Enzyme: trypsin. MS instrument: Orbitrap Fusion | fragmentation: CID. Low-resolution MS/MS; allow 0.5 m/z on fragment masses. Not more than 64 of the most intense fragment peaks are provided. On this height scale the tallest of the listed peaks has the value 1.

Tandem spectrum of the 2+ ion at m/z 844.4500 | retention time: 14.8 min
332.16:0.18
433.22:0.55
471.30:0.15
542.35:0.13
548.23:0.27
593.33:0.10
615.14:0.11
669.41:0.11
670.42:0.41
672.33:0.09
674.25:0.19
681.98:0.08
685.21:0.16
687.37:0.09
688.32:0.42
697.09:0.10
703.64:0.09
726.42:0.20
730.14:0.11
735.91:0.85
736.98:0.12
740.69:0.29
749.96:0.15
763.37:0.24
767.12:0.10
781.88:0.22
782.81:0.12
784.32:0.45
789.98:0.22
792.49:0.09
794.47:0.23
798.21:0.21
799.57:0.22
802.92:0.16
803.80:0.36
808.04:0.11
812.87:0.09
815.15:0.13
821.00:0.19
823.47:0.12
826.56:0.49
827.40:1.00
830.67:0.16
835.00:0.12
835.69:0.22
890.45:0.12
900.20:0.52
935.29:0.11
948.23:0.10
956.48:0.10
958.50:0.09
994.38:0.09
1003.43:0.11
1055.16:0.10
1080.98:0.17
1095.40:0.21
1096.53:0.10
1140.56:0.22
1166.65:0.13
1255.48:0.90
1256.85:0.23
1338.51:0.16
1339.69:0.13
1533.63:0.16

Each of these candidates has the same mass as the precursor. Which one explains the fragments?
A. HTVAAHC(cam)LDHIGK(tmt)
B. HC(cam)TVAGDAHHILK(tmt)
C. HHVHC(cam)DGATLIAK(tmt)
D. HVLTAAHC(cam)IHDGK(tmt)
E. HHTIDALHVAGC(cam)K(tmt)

Candidate D: HVLTAAHC(cam)IHDGK(tmt). Matches (b and y ions) = 4 for A, 0 for B, 0 for C, 16 for D and 6 for E.

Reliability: 0.99
Matched peaks: b3-H2O at 332.16; y2 at 433.22; y3 at 548.23; b6 at 593.33; y4 at 685.21; y11++ at 726.42; b8 at 890.45; y6 at 958.50; b9 at 1003.43; y7 at 1095.40; y7 M+1 at 1096.53; b10 at 1140.56; y8 at 1166.65; b11 at 1255.48; y10 at 1338.51; y10 M+1 at 1339.69